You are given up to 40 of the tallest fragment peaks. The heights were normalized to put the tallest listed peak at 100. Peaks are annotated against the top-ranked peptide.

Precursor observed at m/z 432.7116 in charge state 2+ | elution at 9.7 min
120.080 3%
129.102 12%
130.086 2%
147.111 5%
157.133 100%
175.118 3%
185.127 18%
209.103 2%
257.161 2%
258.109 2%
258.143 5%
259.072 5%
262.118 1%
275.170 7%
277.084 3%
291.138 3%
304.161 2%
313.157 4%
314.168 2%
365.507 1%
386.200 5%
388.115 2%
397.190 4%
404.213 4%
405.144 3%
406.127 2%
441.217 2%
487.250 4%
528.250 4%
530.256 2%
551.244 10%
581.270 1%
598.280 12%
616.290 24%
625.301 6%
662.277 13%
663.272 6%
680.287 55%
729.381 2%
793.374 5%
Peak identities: 129.102 [y1-H2O]; 130.086 [y1-NH3]; 147.111 [y1]; 157.133 [a2]; 185.127 [b2]; 257.161 [y2-H2O]; 258.109 [int. EQ]; 258.143 [y2-NH3]; 259.072 [int. EM[+15.9949]-H2O]; 275.170 [y2]; 277.084 [int. EM[+15.9949]]; 314.168 [b3]; 386.200 [y3-H2O]; 388.115 [int. EM[+15.9949]E-H2O]; 397.190 [y6²⁺]; 404.213 [y3]; 405.144 [int. M[+15.9949]EQ]; 406.127 [int. EM[+15.9949]E]; 487.250 [y4-CH4SO]; 551.244 [y4]; 616.290 [y5-CH4SO]; 662.277 [y5-H2O]; 663.272 [y5-NH3]; 680.287 [y5]; 793.374 [y6]
Top candidate: AIEM[+15.9949]EQK (almost certain)
Mods: oxidation on M4 | Formula: C35H61N9O14S | Calculated monoisotopic mass: 863.4059 Da | Intensity explained: 86% | Bonds covered: 6 of 6 | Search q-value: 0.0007 | Order not shown by the fragments: none

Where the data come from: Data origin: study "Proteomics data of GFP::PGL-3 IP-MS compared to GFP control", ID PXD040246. This one is from Caenorhabditis elegans. Enzyme: trypsin. The instrument in this experiment was Orbitrap Exploris 480; ions were fragmented by HCD.